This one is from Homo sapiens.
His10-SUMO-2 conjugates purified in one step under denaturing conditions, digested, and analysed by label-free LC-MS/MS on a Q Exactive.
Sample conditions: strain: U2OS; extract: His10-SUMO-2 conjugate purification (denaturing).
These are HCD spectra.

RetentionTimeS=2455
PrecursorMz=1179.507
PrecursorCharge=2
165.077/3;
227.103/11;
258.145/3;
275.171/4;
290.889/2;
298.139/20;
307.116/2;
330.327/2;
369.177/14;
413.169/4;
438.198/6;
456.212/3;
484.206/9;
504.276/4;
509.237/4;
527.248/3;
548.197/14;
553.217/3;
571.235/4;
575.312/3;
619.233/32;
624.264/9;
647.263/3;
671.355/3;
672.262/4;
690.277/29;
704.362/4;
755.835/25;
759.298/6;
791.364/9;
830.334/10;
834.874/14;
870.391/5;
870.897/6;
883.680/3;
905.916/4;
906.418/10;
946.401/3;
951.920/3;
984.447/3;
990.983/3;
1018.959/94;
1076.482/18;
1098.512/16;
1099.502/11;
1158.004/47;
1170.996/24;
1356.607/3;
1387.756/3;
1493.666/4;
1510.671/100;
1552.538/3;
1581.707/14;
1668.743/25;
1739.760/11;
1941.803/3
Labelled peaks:
275.171  y2
504.276  y5
575.312  y6
704.362  y7
1098.512  y10
1356.607  y13
1510.671  y15
755.835  y15++
1581.707  y16
791.364  y16++
1668.743  y17
834.874  y17++
1739.760  y18
870.391  y18++
905.916  y19++
1018.959  y21++
1076.482  y22++
548.197  b4
619.233  b5
690.277  b6
1941.803  b19
258.145  y2-NH3
1493.666  y15-NH3
672.262  b6-H2O
759.298  b7-H2O
830.334  b8-H2O
1170.996  prec-NH3++
227.103  int(PE)
298.139  int(PEA)
369.177  int(PEAA)
413.169  int(DPEA)
456.212  int(PEAAS)
527.248  int(PEAASA)
870.897  y18++ M+1
Suggested sequence: [Carbamyl]-YDPEAASAPGSGNPC[Carbamidomethyl]HEASAAQK - 99%
Mods: carbamylation on the N-terminus and carbamidomethylation on C15 | Elemental formula: C96H144N30O38S | Theoretical neutral mass: 2356.9979 Da | Matched intensity: 80% | Bonds covered: 14 of 22 | Species: Homo sapiens | Residues the ladder does not order: P3-E4, P9-G10, S11-N13, P14-H16, Q22-K23